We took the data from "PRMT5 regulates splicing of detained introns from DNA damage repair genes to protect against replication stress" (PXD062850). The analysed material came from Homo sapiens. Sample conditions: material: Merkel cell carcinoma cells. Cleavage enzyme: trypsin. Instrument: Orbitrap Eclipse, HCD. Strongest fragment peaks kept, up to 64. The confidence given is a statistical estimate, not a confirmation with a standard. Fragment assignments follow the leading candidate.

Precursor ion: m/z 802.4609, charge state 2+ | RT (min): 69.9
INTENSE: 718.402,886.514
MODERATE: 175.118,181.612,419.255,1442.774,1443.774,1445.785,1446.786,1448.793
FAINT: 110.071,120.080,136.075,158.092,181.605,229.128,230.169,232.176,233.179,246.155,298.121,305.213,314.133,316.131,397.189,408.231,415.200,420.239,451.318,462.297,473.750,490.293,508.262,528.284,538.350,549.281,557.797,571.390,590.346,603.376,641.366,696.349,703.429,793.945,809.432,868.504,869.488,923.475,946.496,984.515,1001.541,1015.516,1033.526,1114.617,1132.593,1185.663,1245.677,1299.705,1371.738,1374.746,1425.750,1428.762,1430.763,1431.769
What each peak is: y8 886.51; b4 718.40; y1 175.12; b1 419.26; b2 490.29; b3 603.38; int(PMS-H2O) 298.12; y11 1185.66; whole tag 305.21; b7-H2O 1015.52; y9 1001.54; y8-H2O 868.50; parent-NH3^2+ 793.95; y8-NH3 869.49; int(PMS) 316.13; int(PMSV) 415.20; int(PMSVL) 528.28; y10 1114.62; b6 946.50; b7 1033.53; int(PMSVLL) 641.37; y2-NH3 229.13; b9 1245.68; y1-NH3 158.09; y5 571.39; y2 246.16; b8 1132.59; a2 462.30; y9-NH3 984.52
Assignment: [+304.2071]-NALDPMSVLLAR [99%]
Mods: a TMTpro tag on the N-terminus
Elemental formula: C64[13C]7H123N17[15N]2O20S
Theoretical neutral mass: 1602.9088 Da
Precursor mass error: -1.0 ppm
Share of listed intensity explained: 63%
Cleavages seen: 10 of 11
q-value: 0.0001
Taxon: Homo sapiens
Precursor neutral mass: 1602.907 Da
Residues whose order the peaks leave open: P5-M6